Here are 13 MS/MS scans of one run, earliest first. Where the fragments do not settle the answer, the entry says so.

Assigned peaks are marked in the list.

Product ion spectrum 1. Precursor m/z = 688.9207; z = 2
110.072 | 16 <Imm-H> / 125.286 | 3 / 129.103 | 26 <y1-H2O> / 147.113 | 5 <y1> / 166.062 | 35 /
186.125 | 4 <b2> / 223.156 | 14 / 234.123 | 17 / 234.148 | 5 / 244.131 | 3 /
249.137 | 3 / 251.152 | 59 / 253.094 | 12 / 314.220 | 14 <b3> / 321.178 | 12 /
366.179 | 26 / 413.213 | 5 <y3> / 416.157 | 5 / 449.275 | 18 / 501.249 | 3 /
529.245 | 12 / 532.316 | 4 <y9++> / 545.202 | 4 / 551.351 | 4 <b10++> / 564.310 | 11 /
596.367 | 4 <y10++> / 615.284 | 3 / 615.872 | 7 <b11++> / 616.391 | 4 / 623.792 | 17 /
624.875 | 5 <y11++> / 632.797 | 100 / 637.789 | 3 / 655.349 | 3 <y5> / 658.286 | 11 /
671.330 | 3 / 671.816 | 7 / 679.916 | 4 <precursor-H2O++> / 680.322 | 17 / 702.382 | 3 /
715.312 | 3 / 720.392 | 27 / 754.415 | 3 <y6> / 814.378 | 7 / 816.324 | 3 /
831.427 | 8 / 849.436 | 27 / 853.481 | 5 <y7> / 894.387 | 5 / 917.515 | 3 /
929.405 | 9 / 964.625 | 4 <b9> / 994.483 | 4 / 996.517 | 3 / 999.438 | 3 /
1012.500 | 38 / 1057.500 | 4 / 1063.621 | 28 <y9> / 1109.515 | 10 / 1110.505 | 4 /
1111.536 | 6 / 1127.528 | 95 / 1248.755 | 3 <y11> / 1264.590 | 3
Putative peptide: KGKPIVVLEHEK
Probability correct: 0.90
Lower-ranked matches: none

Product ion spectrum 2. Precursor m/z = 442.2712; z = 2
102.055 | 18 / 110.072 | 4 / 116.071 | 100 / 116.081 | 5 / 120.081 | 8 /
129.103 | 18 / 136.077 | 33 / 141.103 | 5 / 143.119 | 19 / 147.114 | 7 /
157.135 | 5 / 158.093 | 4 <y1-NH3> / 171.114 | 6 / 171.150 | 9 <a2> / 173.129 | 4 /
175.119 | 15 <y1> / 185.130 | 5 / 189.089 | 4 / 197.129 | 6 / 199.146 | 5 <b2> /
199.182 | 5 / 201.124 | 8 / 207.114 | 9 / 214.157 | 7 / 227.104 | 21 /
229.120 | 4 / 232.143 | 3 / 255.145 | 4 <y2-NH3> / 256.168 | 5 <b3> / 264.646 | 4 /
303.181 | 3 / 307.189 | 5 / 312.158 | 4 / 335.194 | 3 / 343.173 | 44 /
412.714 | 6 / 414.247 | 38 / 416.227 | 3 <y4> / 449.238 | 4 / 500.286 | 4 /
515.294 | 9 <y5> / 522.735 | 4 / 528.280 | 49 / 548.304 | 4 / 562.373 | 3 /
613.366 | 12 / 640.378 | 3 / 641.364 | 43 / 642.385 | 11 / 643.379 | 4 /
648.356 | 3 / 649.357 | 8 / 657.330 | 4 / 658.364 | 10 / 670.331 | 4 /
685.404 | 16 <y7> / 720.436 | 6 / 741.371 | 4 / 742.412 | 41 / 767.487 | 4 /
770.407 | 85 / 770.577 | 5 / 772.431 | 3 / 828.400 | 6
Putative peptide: VVGIVGSPR
Probability correct: 0.60
Lower-ranked matches: none

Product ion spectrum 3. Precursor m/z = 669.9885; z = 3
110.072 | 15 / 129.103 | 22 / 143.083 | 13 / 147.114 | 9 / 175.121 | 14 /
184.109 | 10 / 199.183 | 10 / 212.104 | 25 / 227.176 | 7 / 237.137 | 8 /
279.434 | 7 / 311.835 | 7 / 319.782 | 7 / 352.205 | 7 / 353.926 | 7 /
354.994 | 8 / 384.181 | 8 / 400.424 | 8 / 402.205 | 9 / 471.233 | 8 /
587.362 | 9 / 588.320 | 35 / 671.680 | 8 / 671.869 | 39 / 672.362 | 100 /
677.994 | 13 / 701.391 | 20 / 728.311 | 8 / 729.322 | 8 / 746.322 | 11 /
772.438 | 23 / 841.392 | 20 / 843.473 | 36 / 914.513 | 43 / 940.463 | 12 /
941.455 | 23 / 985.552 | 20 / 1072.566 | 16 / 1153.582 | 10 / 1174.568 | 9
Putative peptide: unassigned

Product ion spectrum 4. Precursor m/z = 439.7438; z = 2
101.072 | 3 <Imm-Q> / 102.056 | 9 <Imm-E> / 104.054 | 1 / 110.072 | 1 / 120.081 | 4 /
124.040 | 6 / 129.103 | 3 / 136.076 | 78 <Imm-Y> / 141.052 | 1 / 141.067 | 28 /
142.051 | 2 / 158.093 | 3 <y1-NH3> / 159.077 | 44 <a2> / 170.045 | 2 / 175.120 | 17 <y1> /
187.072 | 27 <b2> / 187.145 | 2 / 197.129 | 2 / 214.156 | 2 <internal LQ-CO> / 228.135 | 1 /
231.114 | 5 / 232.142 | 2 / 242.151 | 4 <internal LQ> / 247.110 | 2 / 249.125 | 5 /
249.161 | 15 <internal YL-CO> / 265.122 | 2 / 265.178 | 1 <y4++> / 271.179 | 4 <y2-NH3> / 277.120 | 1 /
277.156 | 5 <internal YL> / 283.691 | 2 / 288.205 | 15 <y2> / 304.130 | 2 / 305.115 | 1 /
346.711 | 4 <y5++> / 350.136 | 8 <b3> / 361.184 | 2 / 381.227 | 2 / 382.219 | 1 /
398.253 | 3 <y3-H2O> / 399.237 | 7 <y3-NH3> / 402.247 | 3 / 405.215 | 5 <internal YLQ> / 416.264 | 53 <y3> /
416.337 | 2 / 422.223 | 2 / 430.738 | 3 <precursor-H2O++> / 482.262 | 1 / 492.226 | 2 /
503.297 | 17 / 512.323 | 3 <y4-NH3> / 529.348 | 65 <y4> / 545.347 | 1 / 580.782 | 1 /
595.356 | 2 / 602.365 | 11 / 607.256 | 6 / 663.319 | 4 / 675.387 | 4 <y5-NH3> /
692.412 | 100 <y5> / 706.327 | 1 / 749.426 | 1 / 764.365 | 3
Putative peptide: GEYLQIR
Probability correct: 0.85
Lower-ranked matches: none

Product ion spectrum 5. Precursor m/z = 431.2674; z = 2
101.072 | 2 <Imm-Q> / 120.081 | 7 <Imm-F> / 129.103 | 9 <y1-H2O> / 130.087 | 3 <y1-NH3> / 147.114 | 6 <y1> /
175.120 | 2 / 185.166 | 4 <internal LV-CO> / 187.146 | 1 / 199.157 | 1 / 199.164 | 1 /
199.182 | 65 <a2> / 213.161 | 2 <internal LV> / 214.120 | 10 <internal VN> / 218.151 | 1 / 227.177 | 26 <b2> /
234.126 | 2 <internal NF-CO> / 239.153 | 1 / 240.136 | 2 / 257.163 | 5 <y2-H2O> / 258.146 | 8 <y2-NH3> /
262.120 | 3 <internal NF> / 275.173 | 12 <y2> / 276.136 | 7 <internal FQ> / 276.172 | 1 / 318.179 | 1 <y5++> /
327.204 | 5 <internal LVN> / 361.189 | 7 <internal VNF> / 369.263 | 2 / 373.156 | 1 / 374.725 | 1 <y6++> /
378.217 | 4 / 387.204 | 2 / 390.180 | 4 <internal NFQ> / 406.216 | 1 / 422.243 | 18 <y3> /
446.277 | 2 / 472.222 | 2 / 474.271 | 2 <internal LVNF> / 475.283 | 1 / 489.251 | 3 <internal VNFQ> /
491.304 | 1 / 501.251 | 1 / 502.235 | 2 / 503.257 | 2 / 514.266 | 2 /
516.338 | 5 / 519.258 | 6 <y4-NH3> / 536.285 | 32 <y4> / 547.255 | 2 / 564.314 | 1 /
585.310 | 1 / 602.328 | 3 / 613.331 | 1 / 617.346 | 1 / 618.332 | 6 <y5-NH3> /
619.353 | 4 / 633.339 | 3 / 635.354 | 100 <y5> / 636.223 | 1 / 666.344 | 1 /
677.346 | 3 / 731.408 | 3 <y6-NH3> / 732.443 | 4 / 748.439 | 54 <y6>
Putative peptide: ILVNFQK
Probability correct: 0.95
Lower-ranked matches: none

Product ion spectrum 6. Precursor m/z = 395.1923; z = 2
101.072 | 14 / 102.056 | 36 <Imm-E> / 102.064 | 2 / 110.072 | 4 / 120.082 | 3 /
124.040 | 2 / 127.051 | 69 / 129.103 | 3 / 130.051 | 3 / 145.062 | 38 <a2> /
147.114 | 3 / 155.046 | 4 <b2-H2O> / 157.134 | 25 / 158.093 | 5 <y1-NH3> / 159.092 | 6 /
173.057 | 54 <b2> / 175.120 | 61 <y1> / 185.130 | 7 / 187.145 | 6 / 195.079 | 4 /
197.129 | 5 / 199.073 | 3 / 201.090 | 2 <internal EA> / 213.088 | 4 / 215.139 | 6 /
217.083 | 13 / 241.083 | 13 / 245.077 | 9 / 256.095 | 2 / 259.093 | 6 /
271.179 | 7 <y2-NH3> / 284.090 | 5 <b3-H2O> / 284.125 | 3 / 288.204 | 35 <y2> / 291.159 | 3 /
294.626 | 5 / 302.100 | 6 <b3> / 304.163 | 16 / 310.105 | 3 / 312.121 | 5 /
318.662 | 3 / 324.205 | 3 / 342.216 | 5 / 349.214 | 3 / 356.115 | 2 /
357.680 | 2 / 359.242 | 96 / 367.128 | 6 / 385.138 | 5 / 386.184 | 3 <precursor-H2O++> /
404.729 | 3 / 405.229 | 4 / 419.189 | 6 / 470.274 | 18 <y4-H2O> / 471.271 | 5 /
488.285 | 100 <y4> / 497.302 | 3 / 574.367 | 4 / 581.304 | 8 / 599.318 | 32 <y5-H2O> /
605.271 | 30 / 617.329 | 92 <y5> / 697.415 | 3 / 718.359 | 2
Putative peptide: DGEAEIR
Probability correct: 0.30
Lower-ranked matches: DGEEAIR 0.10

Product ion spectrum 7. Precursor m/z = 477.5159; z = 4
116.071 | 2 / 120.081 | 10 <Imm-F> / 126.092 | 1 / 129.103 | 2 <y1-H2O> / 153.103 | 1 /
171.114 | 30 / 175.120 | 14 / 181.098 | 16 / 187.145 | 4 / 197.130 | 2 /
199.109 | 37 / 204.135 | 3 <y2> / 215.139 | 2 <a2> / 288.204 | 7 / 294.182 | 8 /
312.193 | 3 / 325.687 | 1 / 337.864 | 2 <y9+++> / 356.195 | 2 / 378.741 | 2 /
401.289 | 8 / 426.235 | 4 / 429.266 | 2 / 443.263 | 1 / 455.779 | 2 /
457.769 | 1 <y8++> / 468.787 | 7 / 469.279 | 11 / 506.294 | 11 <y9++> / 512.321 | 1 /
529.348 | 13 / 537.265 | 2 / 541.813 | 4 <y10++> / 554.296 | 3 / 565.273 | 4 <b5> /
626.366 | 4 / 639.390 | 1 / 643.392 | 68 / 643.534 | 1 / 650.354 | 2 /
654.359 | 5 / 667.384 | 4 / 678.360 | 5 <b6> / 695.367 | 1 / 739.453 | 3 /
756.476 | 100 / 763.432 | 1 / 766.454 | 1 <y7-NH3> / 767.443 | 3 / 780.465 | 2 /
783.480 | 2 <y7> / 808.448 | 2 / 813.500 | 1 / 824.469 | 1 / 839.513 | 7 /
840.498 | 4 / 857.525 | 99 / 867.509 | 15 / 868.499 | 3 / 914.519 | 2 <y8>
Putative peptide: IEHANIFAPMNRPVLGK
Probability correct: 0.90
Lower-ranked matches: none
Apparently also in the isolation window: PTINQLIR/2 at m/z 477.79, with y1 = 175.12 | b2 = 199.11 | y2 = 288.20 | b3 = 312.19 | y3 = 401.29 | b4 = 426.24 | y4 = 529.35 | b5 = 554.30 | y5 = 643.39 | b6 = 667.38 | y6 = 756.48 | b7 = 780.47 | y7 = 857.53

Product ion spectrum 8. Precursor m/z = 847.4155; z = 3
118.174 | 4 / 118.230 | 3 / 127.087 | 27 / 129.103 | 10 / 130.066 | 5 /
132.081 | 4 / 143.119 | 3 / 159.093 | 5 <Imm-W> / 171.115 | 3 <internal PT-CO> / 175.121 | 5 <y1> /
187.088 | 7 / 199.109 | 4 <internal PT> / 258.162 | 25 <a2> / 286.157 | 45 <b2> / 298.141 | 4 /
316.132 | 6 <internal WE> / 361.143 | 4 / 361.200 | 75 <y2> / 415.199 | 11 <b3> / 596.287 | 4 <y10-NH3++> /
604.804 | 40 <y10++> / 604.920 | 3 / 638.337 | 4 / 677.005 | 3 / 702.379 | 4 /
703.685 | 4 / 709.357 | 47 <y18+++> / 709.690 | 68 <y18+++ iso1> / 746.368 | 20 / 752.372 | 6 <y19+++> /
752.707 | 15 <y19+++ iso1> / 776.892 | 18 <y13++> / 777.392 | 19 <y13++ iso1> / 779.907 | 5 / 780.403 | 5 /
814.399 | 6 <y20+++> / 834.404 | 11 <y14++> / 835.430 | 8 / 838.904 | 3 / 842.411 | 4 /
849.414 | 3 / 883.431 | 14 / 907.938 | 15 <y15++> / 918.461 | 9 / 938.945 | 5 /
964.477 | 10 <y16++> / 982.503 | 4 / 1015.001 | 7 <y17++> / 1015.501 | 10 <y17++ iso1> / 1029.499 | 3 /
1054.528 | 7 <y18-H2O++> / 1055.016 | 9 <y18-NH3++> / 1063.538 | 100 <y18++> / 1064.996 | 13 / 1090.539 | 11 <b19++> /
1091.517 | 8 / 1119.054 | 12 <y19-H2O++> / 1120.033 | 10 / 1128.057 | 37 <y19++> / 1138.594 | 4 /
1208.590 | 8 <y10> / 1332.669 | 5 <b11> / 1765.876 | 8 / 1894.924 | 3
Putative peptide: VWEPTLFDKTDSRPTGHPDWR
Probability correct: 0.90
Lower-ranked matches: none

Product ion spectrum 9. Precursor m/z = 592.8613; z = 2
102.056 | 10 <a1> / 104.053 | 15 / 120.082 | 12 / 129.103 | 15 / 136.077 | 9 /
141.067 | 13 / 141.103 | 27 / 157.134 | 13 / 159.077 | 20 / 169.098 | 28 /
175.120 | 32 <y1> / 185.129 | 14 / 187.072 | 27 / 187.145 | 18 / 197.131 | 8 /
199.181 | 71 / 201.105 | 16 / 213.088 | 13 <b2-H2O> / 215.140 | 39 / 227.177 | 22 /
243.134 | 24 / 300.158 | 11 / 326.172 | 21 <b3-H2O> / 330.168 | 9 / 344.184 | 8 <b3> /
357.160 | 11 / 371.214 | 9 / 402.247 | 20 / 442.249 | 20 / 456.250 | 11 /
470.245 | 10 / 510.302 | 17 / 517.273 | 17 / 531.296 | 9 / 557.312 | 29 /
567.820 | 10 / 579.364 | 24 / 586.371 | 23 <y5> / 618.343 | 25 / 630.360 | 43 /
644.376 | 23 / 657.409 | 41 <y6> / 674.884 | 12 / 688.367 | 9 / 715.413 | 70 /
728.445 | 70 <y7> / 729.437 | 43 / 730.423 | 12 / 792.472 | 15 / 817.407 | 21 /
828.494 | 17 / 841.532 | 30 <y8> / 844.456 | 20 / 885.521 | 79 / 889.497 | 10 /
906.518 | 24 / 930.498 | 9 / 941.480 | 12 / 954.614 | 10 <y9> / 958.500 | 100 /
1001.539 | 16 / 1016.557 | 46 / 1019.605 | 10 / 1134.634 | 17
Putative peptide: ETLLAAGQLIR
Probability correct: 0.90
Lower-ranked matches: none
Apparently also in the isolation window: GELEITDLNNVYLKR/3 at m/z 593.00, with b2 = 187.07 | b3 = 300.16 | y4 = 579.36 | y6 = 792.47 | y7 = 906.52 | y8 = 1019.61 | y9 = 1134.63

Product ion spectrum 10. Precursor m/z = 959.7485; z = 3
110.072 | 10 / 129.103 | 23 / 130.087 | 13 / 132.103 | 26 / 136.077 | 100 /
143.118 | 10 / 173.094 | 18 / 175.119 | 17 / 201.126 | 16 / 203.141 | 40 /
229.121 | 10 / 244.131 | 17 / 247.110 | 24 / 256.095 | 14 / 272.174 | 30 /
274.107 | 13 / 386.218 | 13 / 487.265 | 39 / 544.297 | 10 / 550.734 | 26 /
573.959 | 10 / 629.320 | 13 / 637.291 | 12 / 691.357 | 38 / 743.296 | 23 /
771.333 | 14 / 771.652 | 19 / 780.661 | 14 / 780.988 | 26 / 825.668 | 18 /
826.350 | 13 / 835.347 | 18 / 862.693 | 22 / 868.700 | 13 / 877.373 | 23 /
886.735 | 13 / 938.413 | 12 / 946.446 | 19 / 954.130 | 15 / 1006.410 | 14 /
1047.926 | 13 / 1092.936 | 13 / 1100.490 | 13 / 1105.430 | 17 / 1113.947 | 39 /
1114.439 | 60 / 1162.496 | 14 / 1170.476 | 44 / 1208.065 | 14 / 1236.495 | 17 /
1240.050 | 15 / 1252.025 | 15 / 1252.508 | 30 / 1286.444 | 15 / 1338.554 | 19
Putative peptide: none found

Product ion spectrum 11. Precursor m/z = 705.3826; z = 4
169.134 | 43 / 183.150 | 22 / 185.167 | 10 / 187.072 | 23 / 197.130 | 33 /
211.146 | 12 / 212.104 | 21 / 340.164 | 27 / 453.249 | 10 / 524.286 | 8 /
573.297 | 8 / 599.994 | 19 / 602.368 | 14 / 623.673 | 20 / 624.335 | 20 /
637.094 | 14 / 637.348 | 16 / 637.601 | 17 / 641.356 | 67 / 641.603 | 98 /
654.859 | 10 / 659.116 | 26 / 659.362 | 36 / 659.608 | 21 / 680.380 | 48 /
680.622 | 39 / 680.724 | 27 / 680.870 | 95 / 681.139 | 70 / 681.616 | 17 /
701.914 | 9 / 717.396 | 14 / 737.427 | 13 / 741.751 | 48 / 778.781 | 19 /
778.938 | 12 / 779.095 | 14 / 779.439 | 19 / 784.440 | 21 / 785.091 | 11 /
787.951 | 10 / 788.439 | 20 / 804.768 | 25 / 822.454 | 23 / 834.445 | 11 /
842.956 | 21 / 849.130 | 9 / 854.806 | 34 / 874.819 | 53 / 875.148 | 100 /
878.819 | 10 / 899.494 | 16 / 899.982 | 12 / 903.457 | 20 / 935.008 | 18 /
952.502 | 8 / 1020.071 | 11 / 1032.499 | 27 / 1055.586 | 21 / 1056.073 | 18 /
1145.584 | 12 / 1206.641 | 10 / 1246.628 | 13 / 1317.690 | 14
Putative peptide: no peptide assigned

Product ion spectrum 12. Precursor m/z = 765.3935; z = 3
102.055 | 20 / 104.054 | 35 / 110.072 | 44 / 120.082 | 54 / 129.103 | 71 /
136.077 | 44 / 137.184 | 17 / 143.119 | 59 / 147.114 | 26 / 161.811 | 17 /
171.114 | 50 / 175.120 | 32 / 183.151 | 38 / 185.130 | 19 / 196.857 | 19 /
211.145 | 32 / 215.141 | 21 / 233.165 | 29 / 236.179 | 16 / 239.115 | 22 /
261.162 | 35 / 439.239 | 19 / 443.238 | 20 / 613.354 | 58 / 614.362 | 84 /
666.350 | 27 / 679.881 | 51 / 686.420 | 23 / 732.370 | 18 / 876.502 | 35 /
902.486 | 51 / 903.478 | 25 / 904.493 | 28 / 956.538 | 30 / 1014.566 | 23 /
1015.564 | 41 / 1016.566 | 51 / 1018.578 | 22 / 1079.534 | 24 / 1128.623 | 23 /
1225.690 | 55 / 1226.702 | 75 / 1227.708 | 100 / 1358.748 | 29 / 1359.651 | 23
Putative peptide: no peptide assigned

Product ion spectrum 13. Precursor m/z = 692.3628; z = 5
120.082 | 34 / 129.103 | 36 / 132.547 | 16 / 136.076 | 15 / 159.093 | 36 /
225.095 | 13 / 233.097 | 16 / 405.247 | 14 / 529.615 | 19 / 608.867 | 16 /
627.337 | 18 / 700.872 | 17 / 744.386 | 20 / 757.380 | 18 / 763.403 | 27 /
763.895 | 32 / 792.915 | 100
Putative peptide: not identified

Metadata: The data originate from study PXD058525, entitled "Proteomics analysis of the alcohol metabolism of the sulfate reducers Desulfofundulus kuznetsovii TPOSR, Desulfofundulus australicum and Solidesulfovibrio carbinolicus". Recorded for this sample: material: cells; genotype: wild type; treatment: electron donor: methanol; dose: 20 mM; medium: sulfate basal medium with cobalt and vitamin B12; time: mid-exponential phase. The protease used was trypsin. Fragment spectra were generated by HCD and measured on Orbitrap Exploris 480.